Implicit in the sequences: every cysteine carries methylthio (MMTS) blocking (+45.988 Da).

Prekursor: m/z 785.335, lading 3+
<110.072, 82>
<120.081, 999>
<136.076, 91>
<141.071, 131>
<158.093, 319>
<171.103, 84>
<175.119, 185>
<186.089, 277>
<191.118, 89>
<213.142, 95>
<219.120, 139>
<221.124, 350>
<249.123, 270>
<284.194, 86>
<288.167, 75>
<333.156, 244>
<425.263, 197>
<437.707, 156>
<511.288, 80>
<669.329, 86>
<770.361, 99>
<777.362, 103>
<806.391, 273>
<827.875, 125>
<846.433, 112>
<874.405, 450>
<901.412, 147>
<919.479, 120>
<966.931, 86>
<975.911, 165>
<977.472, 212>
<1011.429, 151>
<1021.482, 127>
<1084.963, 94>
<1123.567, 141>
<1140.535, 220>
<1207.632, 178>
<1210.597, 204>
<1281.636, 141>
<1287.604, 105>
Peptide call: NAFACFDEEASGFIHEDHLR
Probability: 0.99
Alternatives: none found
Modifications: only the fixed ones | Theoretical neutral mass: 2352.9892 Da | Backbone bonds with an ion: 14 of 19 | Observed mass: 2352.983 Da
Marked peaks: immonium F = 120.081; a2 = 158.093; b2 = 186.089; y6 = 806.391; b3 = 333.156; y10 = 1210.597; y3 = 425.263; y1 = 175.119; y16++ = 975.911; y17++ = 1011.429; y15++ = 901.412; y11 = 1281.636; y9 = 1123.567; y14++ = 827.875; y7 = 919.479; y13++ = 770.361; y18++ = 1084.963; y5 = 669.329; immonium H = 110.072

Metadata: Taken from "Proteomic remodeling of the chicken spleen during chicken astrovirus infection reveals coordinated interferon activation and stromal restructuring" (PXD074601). Derived from Gallus gallus. The enzyme used for digestion was trypsin. These spectra were measured on Q Exactive.